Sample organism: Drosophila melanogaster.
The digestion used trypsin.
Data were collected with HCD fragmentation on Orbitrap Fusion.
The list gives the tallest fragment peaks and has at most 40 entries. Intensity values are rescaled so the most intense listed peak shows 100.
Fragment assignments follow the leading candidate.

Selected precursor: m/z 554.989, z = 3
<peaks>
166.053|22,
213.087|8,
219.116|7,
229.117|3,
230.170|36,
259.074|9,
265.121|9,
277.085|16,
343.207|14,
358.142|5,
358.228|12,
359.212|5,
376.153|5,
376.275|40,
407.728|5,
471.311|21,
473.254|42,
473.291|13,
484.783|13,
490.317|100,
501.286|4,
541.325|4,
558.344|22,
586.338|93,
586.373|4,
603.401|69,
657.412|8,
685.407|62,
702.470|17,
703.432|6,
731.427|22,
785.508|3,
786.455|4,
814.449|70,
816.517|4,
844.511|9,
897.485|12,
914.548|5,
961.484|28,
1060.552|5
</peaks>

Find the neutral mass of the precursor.
1661.945 Da [(m/z − 1.00728) × 3].

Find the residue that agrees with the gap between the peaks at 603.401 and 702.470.
A gap of 99.069 fits valine (V), residue mass 99.068.

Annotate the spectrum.
490.32 y2 | 586.34 b3 | 814.45 b5 | 603.40 y3 | 685.41 b4 | 473.25 b2 | 376.28 y1 | 230.17 tag ion | 961.48 b6 | 558.34 a3 | 702.47 y4 | 277.09 internal-EM[Oxidation] | 473.29 y2-NH3 | 897.49 b6-CH4SO | 259.07 internal-EM[Oxidation]-H2O | 657.41 a4 | 914.55 y6-CH4SO | 358.14 internal-VEM[Oxidation]-H2O | 1060.55 b7 | 376.15 internal-VEM[Oxidation] | 359.21 b1 | 586.37 y3-NH3 | 786.46 a5 | 785.51 y5-CH4SO | 229.12 internal-VE

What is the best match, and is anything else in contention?
[TMT6plex]-ENIVEM[Oxidation]VLNK[TMT6plex] - 99%

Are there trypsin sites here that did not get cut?
No, none.

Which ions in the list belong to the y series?
y1, y2, y3 and y4.

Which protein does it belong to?
Odorant binding protein 19b (Obp19b, E2DB84), residues 62 to 71.

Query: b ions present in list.
b1, b2, b3, b4, b5, b6 and b7.